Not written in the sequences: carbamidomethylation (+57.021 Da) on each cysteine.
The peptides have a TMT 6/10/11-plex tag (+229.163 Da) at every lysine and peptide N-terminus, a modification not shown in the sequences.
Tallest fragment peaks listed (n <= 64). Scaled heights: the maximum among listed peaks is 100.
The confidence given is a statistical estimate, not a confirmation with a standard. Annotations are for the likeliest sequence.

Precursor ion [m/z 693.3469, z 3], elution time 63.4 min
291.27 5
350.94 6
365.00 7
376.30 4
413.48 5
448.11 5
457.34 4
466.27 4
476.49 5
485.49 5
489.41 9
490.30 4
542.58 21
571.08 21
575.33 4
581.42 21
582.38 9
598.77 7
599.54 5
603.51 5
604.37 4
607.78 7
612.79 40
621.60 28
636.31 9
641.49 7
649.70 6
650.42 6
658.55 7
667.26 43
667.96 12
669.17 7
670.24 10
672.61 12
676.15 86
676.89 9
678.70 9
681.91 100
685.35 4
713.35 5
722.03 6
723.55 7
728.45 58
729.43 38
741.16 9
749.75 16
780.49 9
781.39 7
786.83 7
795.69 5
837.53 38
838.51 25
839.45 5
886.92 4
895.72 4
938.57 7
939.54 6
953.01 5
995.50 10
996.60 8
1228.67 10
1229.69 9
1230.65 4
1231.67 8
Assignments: 489.41 (y4); 636.31 (y5 +F); 723.55 (y6 +S); 780.49 (y7 +G); 837.53 (y8 +G); 938.57 (y9 +T); 995.50 (y10 +G); 676.15 (y14^2); 749.75 (y15^2 +F); 466.27 (b2 +VH); 581.42 (b3 +D); 291.27 (b3^2); 728.45 (b4 +F); 413.48 (b5^2 +P); 485.49 (b7^2 +SG); 542.58 (b8^2 +N); 571.08 (b9^2 +G); 621.60 (b10^2 +T); 678.70 (b12^2 +GG); 722.03 (b13^2 +S); 795.69 (b14^2 +F); 895.72 (b16^2 +SL); 582.38 (b3 iso1); 838.51 (y8 iso1)
Candidate peptides: {"VHDFPSGNGTGGSFSLNR": 0.99}
Mods: only the fixed ones
Molecular formula: C87[13C]4H137N26[15N]O29
Calculated monoisotopic mass: 2077.0180 Da
Precursor error: +0.4 ppm
Explained intensity: 48%
Protein match: E3 ubiquitin-protein ligase TRIP12 (TRIP12, Q14669)
Protein positions: 1236-1253

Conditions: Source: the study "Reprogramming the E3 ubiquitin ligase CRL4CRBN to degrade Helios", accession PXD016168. The sample was taken from Homo sapiens. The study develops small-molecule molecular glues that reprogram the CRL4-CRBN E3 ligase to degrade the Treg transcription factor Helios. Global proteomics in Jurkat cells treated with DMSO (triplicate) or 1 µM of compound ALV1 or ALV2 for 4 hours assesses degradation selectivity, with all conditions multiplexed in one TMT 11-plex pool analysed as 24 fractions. Peptides were produced with trypsin as the protease. The instrument was Orbitrap Fusion Lumos, and the fragmentation method was CID. Fragment tolerance: 0.5 m/z.